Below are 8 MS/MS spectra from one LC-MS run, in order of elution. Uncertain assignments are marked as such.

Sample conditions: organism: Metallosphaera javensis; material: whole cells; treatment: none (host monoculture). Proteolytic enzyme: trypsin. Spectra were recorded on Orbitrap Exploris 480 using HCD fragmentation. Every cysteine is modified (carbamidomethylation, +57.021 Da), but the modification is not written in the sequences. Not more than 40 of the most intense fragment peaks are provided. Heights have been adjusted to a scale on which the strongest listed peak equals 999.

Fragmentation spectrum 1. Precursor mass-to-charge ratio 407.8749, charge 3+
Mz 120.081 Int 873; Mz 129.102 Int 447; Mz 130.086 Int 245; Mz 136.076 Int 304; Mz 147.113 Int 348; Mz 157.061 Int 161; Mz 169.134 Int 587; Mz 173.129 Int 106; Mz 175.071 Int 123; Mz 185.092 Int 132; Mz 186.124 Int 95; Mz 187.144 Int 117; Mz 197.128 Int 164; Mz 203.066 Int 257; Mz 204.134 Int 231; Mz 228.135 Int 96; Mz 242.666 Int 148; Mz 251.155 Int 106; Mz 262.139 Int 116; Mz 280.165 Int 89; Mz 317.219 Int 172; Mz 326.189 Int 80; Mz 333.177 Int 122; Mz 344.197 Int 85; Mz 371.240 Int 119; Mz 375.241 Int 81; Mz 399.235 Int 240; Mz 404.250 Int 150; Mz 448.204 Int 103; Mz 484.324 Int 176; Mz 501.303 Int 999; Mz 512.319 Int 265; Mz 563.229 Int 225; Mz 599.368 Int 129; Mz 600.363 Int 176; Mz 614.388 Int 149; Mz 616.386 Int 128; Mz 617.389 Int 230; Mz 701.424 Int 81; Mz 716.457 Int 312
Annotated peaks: 147.113 (y1 +K) | 262.139 (y2 +D) | 333.177 (y3 +A) | 448.204 (y4 +D) | 563.229 (y5 +D) | 399.235 (b3 +LRE) | 512.319 (b4 +I) | 129.102 (y1-H2O) | 130.086 (y1-NH3) | 371.240 (a3) | 484.324 (a4) | 120.081 (immonium F)
Proposed peptides:
#1 LREIFDDADK (99%)
Precursor neutral mass: 1220.603 Da
Likely co-fragmented peptide: SDIPSIGK, 2+, precursor 408.73. Ions: 203.066 (b2) | 204.134 (y2) | 317.219 (y3) | 404.250 (y4) | 501.303 (y5) | 614.388 (y6)

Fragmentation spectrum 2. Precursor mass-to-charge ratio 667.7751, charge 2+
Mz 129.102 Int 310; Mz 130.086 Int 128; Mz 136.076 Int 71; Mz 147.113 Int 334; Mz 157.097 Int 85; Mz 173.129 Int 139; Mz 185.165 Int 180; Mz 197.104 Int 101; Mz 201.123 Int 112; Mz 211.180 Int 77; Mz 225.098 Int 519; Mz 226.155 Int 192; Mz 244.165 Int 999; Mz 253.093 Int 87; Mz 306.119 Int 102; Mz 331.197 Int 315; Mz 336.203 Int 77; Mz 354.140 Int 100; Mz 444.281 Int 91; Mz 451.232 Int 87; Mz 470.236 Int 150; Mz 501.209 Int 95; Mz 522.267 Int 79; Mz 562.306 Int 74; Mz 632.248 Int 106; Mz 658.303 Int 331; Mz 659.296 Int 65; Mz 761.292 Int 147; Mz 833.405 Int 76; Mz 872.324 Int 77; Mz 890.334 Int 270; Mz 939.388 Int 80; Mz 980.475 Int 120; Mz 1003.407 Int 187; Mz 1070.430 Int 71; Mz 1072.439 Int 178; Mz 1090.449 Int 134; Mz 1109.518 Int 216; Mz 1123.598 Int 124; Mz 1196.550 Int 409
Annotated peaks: 147.113 (y1 +K) | 201.123 (b2 +VT) | 872.324 (b7) | 129.102 (y1-H2O) | 130.086 (y1-NH3) | 1070.430 (y9-CH4SO) | 173.129 (a2)
Proposed peptides:
#1 VTM(+15.99)DDFM(+15.99)NAMK (50%)
#2 VTM(+15.99)DDFMNAM(+15.99)K (20%)
#3 VTMDDFM(+15.99)NAM(+15.99)K (15%)
The doubt is over which residue is modified.
Precursor neutral mass: 1333.536 Da

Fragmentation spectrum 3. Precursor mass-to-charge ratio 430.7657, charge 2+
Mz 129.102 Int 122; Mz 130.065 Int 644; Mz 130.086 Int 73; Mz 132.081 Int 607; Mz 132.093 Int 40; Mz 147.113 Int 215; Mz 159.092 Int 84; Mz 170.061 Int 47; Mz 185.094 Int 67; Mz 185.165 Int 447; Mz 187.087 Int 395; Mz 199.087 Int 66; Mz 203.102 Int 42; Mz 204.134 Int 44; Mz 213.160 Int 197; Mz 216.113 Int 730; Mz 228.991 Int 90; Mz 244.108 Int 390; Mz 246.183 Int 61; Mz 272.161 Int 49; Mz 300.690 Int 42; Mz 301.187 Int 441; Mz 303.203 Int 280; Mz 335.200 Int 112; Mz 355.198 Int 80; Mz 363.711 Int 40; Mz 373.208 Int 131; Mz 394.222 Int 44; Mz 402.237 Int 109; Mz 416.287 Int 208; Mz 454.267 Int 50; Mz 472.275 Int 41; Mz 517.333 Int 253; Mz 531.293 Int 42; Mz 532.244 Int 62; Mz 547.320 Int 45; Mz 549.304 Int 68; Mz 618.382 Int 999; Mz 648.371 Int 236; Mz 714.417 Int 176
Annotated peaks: 147.113 (y1 +K) | 204.134 (y2 +G) | 301.187 (y3 +P) | 402.237 (y4 +T) | 549.304 (y5 +F) | 648.371 (y6 +V) | 213.160 (b2 +LV) | 714.417 (b7) | 129.102 (y1-H2O) | 130.086 (y1-NH3) | 531.293 (y5-H2O) | 185.165 (a2)
Proposed peptides:
#1 LVVFTPGK (99%)
Precursor neutral mass: 859.517 Da

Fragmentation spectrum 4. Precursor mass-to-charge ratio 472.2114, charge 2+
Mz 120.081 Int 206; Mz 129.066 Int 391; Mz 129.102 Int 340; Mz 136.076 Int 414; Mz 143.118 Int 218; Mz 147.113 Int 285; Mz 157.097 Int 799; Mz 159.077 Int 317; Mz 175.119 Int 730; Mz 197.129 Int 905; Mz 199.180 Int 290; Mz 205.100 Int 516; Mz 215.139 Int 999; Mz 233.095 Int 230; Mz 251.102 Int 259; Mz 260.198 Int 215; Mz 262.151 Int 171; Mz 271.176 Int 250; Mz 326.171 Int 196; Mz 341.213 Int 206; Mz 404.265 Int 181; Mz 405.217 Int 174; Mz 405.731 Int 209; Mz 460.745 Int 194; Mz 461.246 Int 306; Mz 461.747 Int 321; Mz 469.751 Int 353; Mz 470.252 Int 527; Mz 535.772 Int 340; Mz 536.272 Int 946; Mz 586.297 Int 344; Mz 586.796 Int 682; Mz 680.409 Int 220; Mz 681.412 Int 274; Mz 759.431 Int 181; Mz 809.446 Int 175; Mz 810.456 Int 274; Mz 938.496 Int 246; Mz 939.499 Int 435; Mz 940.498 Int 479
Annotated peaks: 175.119 (y1 +R) | 251.102 (a2) | 120.081 (immonium F) | 136.076 (immonium Y)
Proposed peptides:
#1 DYDFEVR (60%)
Precursor neutral mass: 942.408 Da

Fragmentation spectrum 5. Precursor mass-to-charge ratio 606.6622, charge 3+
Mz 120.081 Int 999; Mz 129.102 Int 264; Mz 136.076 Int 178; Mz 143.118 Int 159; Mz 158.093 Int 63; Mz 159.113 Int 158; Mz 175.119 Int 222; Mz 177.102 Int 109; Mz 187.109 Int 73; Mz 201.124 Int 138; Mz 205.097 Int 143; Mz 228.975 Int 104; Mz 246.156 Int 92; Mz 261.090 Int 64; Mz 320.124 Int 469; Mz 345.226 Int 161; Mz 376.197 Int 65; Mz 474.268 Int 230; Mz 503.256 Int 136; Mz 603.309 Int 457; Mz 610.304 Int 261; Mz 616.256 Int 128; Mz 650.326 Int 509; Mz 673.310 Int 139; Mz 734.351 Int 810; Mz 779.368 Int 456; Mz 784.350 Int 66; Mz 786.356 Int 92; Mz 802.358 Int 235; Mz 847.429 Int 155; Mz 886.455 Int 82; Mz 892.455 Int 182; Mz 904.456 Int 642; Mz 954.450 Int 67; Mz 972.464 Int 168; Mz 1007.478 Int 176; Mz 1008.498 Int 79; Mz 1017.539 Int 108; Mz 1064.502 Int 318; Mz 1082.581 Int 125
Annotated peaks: 175.119 (y1 +R) | 376.197 (y4 +SGG) | 610.304 (y6 +PH) | 886.455 (y8 +YL) | 1082.581 (y10 +PV) | 158.093 (y1-NH3) | 474.268 (b4-H2O) | 136.076 (immonium Y)
Proposed peptides:
#1 KYISLMPVYLPHSGGR (90%)
Precursor neutral mass: 1816.965 Da

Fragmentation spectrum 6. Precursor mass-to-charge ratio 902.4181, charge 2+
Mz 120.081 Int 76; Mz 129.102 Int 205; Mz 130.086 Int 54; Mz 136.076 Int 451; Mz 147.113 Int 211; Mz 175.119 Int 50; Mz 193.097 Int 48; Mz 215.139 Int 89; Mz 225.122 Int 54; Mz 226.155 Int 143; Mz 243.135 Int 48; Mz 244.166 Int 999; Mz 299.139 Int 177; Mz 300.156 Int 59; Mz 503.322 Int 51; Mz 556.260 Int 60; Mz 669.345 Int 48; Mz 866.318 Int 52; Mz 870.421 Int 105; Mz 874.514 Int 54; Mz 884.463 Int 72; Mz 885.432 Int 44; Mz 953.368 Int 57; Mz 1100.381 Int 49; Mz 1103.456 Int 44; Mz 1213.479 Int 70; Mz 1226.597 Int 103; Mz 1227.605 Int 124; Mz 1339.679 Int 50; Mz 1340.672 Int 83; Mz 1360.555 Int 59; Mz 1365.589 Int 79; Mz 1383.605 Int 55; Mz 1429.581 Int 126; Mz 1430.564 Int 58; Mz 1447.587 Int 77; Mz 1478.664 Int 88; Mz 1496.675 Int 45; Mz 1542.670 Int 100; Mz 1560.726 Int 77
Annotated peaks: 147.113 (y1 +K) | 244.166 (y2 +P) | 866.318 (b7) | 953.368 (b8 +S) | 1100.381 (b9 +M(+15.99)) | 1213.479 (b10 +L) | 1360.555 (b11 +F) | 1447.587 (b12 +S) | 129.102 (y1-H2O) | 130.086 (y1-NH3) | 226.155 (y2-H2O) | 1429.581 (b12-H2O) | 1496.675 (b13-CH4SO) | 1542.670 (b13-H2O) | 299.139 (a2) | 870.421 (prec-CH4SO(2+)) | 120.081 (immonium F) | 136.076 (immonium Y)
Proposed peptides:
#1 YYDGETHSM(+15.99)LFSIPK (99%)
Precursor neutral mass: 1802.822 Da

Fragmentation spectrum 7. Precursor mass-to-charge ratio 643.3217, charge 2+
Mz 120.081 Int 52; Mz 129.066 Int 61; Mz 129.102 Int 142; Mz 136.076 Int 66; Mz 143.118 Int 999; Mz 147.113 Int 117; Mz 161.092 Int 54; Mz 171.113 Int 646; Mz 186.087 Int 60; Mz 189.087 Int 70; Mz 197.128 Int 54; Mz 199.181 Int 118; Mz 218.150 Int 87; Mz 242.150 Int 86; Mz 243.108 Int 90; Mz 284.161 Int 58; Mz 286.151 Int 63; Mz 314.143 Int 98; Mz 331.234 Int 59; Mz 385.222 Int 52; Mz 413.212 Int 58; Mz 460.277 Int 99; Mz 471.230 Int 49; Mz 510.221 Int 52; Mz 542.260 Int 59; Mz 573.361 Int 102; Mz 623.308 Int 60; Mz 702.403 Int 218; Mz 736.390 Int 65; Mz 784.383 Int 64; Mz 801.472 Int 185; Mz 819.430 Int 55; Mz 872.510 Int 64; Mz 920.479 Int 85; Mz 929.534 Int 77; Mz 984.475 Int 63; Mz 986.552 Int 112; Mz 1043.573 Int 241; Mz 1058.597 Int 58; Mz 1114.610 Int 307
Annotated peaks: 147.113 (y1 +K) | 510.221 (y4 +M(+15.99)ES) | 623.308 (y5 +I) | 736.390 (y6 +I) | 984.475 (y8 +TM(+15.99)) | 189.087 (b2 +ST) | 129.102 (y1-H2O) | 819.430 (y7-CH4SO) | 920.479 (y8-CH4SO) | 284.161 (b3-H2O) | 161.092 (a2)
Proposed peptides:
#1 STLTM(+15.99)IIM(+15.99)ESK (90%)
Precursor neutral mass: 1284.629 Da
Likely co-fragmented peptide: AVAGGGAVEIEIAK, 2+, precursor 642.86. Ions: 171.113 (b2) | 218.150 (y2) | 242.150 (b3) | 331.234 (y3) | 413.212 (b6) | 460.277 (y4) | 573.361 (y5) | 702.403 (y6) | 801.472 (y7) | 872.510 (y8) | 929.534 (y9) | 986.552 (y10) | 1043.573 (y11) | 1114.610 (y12)

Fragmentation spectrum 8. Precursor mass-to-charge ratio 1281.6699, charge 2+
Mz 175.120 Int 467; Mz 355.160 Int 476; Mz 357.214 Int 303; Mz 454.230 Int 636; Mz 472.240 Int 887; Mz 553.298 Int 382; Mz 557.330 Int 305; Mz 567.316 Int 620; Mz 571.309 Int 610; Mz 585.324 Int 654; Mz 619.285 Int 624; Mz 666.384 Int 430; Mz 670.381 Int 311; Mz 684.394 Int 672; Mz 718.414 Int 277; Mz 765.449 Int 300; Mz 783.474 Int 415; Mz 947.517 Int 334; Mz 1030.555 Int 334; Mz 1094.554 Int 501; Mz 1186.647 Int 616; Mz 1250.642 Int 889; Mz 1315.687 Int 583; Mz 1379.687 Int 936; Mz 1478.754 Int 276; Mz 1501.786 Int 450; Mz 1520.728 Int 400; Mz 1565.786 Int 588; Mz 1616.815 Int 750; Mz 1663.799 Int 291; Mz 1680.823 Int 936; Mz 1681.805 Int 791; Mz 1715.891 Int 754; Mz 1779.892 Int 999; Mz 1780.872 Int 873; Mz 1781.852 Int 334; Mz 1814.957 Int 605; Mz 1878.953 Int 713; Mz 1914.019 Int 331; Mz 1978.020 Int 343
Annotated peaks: 175.120 (y1 +R) | 718.414 (y6) | 947.517 (y8 +TQ) | 1094.554 (y9 +M(+15.99)) | 1250.642 (y11 +GV) | 1379.687 (y12 +E) | 1478.754 (y13 +V) | 1565.786 (y14 +S) | 1680.823 (y15 +D) | 1779.892 (y16 +V) | 1878.953 (y17 +V) | 1978.020 (y18 +V) | 472.240 (b5) | 585.324 (b6 +I) | 684.394 (b7 +V) | 1030.555 (y9-CH4SO) | 1186.647 (y11-CH4SO) | 1315.687 (y12-CH4SO) | 1501.786 (y14-CH4SO) | 1616.815 (y15-CH4SO) | 1663.799 (y15-NH3) | 1715.891 (y16-CH4SO) | 1814.957 (y17-CH4SO) | 1914.019 (y18-CH4SO) | 454.230 (b5-H2O) | 567.316 (b6-H2O) | 666.384 (b7-H2O) | 765.449 (b8-H2O) | 557.330 (a6) | 357.214 (GSIV internal)
Proposed peptides:
#1 VLDGSIVVVDSVEGVM(+15.99)TQTETVLR (99%)
Precursor neutral mass: 2561.325 Da